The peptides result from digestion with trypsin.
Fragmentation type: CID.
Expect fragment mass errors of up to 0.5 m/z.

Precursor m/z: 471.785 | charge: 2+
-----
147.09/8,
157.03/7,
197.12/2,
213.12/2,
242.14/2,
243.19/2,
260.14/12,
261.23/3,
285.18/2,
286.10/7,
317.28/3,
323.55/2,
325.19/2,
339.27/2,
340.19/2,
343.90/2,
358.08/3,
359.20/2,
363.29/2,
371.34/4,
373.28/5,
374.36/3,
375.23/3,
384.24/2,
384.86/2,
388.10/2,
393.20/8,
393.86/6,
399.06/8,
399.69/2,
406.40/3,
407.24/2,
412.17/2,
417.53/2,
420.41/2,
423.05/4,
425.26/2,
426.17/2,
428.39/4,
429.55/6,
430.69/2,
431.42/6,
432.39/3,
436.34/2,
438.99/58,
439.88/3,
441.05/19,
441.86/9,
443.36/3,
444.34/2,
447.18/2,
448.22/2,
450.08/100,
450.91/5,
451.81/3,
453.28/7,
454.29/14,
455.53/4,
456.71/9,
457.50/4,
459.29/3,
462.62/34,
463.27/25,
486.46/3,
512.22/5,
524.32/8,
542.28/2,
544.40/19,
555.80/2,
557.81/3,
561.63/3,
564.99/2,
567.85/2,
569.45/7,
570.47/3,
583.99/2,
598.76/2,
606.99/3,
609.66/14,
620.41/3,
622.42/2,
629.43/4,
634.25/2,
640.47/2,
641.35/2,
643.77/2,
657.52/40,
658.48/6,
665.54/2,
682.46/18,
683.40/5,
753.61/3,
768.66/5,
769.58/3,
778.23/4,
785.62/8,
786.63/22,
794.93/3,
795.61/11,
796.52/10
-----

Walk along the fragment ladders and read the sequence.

Precursor (2+) at m/z 471.785: neutral mass 941.555 Da.

We read the y series from the C-terminus, starting from water plus a proton (19.018):
y1 147.09: +128.07 = K/Q
y2 260.14: +113.05 = L/I
y3 317.28: +57.14 = G
y5 544.40: +227.12 = a gap that may be A + R, or K/Q + V, or L/I + N (this step gives no order)
y6 657.52: +113.12 = L/I
y7 786.63: +129.11 = E
The whole peptide (MH+) lies 155.93 above the last y ion, matching a gap that may be R, or G + V (this step gives no order)

From a start of one proton (1.007), the b ions read from the N-terminal end:
b? 157.03: +156.02 = a gap that may be R, or G + V (this step gives no order)
b? 286.10: +129.07 = E
b? 512.22: +226.12 = a gap that may be E + P, or L/I + L/I (this step gives no order)

Joining the ladders at b 512.22 and y 544.40: 113.05 = L/I
Joining the ladders at b 512.22 and y 317.28: 114.07 = N

Putting the steps together: <156.02>ELLNGL(K/Q). This is not a full sequence. Read L as L or I.

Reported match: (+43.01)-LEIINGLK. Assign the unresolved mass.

- (+43.01)-L: calculated 156.090, observed 156.02
Whole peptide: calculated 941.555 Da, measured 941.555.

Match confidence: 0.85
What each peak is:
y1+	147.09
b1+	157.03
y2+	260.14
b2+	286.10
y3+	317.28
prec-H2O++	462.62
b4+	512.22
y5+	544.40
y6+	657.52
y6+ iso1	658.48
y7+	786.63